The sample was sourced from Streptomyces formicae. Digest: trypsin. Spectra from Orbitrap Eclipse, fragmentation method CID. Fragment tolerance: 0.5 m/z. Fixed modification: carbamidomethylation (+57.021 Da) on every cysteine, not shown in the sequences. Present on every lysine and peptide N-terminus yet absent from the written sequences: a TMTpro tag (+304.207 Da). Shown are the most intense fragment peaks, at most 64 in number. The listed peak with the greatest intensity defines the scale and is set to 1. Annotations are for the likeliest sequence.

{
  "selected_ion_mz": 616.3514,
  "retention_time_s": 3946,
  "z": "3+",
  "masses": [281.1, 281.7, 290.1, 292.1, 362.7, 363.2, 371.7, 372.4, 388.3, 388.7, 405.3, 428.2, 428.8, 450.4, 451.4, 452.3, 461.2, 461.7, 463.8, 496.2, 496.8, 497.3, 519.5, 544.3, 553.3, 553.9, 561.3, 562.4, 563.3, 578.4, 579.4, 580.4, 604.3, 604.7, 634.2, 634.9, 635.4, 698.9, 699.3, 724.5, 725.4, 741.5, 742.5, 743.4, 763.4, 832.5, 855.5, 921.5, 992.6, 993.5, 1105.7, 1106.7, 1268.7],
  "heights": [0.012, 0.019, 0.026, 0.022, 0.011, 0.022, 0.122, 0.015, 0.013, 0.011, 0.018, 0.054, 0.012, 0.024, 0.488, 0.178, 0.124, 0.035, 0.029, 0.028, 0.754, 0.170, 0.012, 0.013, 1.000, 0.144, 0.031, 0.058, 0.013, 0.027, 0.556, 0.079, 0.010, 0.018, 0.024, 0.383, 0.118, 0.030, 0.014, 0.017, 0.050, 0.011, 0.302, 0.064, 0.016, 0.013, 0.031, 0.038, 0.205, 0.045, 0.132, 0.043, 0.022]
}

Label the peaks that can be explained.
- 290.1: y2++
- 371.7: y3++
- 428.2: y4++
- 451.4: y1
- 452.3: y1 13C
- 461.2: b6++
- 463.8: y5++
- 496.8: b7++
- 553.3: b8++
- 561.3: y2-H2O
- 562.4: y2-NH3
- 563.3: y2-NH3 13C
- 579.4: y2
- 580.4: y2 13C
- 634.9: b9++
- 698.9: b10++
- 725.4: y3-NH3
- 742.5: y3
- 743.4: y3 13C
- 763.4: b4
- 855.5: y4
- 921.5: b6
- 992.6: b7
- 993.5: b7 13C
- 1105.7: b8
- 1106.7: b8 13C
- 1268.7: b9

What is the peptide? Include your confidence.
TIDESAALYQK - 99%